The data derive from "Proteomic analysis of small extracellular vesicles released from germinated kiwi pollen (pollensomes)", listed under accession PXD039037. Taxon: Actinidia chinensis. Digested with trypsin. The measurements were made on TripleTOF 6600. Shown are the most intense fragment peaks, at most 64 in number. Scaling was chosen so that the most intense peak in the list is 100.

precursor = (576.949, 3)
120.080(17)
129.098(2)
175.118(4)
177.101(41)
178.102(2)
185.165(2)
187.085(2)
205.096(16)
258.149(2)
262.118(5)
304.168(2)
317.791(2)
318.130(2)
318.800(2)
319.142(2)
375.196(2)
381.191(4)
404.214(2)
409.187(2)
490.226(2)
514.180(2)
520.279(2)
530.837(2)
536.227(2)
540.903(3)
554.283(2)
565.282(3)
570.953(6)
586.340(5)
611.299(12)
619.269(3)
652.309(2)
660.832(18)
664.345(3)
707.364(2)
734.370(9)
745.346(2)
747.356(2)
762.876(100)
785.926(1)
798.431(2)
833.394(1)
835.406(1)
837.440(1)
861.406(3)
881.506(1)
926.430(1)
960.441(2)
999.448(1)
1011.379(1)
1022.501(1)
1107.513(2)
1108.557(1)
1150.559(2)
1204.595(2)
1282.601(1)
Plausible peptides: {"GFGFVNFVNKEDAER": 0.99}
Modifications: none | Theoretical neutral mass: 1727.8267 Da | Share of listed intensity explained: 80% | Backbone bonds with an ion: 11 of 14 | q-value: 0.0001 | Protein match: Eukaryotic translation initiation factor 3 subunit G (CEY00_Acc27750, A0A2R6PLK8) | Measured neutral mass: 1727.825 Da | Order taken from the database: G1-F2, F7-V8, A13-E14
Identified fragments:
120.080(17) (immonium F)
129.098(2) (?)
175.118(4) (y1)
177.101(41) (a2)
178.102(2) (?)
185.165(2) (?)
187.085(2) (b2-H2O)
205.096(16) (b2)
258.149(2) (?)
262.118(5) (b3)
304.168(2) (internal-GFV)
317.791(2) (?)
318.130(2) (?)
318.800(2) (?)
319.142(2) (?)
375.196(2) (y3)
381.191(4) (a4)
404.214(2) (?)
409.187(2) (b4)
490.226(2) (y4)
514.180(2) (?)
520.279(2) (?)
530.837(2) (?)
536.227(2) (?)
540.903(3) (?)
554.283(2) (y9(2+))
565.282(3) (?)
570.953(6) (precursor-H2O(3+))
586.340(5) (?)
611.299(12) (y10(2+))
619.269(3) (y5)
652.309(2) (y11-NH3(2+))
660.832(18) (y11(2+))
664.345(3) (?)
707.364(2) (?)
734.370(9) (y12(2+))
745.346(2) (?)
747.356(2) (y6)
762.876(100) (y13(2+))
785.926(1) (?)
798.431(2) (?)
833.394(1) (?)
835.406(1) (?)
837.440(1) (?)
861.406(3) (y7)
881.506(1) (?)
926.430(1) (?)
960.441(2) (?)
999.448(1) (?)
1011.379(1) (?)
1022.501(1) (?)
1107.513(2) (?)
1108.557(1) (?)
1150.559(2) (?)
1204.595(2) (?)
1282.601(1) (?)